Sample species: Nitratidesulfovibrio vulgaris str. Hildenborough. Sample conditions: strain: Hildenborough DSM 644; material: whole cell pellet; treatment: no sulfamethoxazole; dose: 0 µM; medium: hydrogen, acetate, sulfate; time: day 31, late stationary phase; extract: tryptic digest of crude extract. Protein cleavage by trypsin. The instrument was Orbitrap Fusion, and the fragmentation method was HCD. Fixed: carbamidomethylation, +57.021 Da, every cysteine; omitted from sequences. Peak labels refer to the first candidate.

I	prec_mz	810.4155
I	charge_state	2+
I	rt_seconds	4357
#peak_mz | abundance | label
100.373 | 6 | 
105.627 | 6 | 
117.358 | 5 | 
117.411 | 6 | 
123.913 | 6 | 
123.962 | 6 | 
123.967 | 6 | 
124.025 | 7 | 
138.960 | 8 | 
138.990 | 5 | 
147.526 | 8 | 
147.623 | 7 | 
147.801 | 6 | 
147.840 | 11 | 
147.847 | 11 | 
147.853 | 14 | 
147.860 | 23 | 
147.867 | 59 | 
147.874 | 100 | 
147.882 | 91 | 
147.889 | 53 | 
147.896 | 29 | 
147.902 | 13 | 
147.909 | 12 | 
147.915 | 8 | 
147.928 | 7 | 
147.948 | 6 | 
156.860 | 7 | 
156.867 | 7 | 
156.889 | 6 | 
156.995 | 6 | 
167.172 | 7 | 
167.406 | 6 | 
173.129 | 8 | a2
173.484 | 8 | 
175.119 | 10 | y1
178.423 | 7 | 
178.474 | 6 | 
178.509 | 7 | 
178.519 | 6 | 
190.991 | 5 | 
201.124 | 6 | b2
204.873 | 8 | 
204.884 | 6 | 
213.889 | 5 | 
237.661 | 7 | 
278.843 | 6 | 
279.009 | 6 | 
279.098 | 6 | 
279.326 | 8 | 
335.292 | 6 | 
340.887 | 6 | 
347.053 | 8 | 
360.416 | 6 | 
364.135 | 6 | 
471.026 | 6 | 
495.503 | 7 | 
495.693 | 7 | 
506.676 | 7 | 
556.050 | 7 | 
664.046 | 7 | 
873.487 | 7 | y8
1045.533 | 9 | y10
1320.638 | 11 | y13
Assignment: SIVSSTGDAIEQSIGR
Conf.: highly likely, 90%
Alternatives: nothing close
Theoretical neutral mass: 1618.8162 Da | Backbone bonds with an ion: 5 of 15 | Source protein: DAK2 domain/degV family protein (DVU_1942, Q72AQ0) | Organism: Nitratidesulfovibrio vulgaris | Measured neutral mass: 1618.816 Da | Residues whose order the peaks leave open: S1-I2, S4-T6, G7-D8, A9-G15